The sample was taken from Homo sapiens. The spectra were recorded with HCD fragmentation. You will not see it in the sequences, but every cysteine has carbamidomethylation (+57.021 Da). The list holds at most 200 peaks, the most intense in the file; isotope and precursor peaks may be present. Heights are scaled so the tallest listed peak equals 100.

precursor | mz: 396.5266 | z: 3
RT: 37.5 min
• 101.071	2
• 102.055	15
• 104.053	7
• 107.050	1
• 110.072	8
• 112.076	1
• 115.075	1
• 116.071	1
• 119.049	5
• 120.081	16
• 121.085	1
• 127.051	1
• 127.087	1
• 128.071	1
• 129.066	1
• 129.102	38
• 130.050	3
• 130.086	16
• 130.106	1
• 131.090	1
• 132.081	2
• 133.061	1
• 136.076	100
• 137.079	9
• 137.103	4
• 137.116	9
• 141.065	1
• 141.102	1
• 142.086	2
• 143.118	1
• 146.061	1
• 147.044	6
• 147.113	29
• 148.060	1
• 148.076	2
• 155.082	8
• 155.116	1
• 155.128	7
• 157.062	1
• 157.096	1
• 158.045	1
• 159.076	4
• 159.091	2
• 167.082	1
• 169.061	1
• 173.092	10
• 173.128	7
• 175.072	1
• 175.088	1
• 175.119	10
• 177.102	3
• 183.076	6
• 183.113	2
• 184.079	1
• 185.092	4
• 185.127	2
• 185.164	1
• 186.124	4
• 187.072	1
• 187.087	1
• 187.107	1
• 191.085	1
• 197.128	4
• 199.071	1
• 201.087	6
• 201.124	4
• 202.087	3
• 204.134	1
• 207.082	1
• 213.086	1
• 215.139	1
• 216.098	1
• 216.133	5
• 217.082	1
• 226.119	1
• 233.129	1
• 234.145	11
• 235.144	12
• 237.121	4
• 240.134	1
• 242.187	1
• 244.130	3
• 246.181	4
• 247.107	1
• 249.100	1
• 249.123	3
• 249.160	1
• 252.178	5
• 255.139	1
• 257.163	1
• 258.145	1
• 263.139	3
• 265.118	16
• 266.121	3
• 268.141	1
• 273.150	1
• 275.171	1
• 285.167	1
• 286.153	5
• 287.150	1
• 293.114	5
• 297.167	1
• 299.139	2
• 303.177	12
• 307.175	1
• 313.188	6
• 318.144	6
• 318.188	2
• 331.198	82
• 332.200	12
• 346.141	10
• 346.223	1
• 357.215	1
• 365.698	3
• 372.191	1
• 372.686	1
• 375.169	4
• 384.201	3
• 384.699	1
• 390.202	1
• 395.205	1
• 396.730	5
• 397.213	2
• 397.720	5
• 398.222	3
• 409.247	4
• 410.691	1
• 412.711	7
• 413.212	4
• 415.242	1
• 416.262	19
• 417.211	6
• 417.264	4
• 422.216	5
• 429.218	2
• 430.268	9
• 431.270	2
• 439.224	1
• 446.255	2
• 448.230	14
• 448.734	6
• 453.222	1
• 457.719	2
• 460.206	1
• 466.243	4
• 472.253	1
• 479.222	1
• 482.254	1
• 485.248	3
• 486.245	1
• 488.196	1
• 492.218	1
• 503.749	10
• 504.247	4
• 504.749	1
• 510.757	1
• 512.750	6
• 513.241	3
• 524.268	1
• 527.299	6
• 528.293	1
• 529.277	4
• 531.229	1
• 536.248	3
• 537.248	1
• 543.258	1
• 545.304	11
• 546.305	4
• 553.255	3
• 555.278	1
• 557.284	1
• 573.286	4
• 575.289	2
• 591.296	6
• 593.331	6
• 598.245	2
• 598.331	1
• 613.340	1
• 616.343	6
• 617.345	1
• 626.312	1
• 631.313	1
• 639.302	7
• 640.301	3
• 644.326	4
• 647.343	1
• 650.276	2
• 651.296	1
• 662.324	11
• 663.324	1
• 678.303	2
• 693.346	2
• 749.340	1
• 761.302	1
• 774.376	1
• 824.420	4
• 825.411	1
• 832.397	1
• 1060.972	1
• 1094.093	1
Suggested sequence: YEAGKDDYVK, very high, 99%
Mods: none
Formula: C53H78N12O19
Matched intensity: 36%
Protein match: Glutathione S-transferase P (GSTP1, P09211)
Taxon: Homo sapiens
Order not fixed by the main ion series: none
Ion assignments: 136.076 Imm-Y | 129.102 y1-H2O | 147.113 y1 | 265.118 a2 | 130.086 y1-NH3 | 102.055 Imm-E | 448.230 y8++ | 346.141 b3-H2O | 503.749 y9-H2O++ | 137.079 Imm-Y 13C | 412.711 y7++ | 639.302 y5 | 448.734 y8++ 13C | 512.750 y9++ | 293.114 b2 | 504.247 y9-H2O++ 13C | 246.181 y2 | 824.420 y7 | 409.247 y3 | 413.212 y7++ 13C | 266.121 a2 13C | 640.301 y5 13C | 384.201 y6++ | 761.302 b7-H2O | 504.749 y9-H2O++ 13C2 | 524.268 y4 | 130.106 y1-H2O 13C | 384.699 y6++ 13C | 439.224 y8-H2O++ | 372.191 AGKD internal | 257.163 AGK internal | 131.090 y1-NH3 13C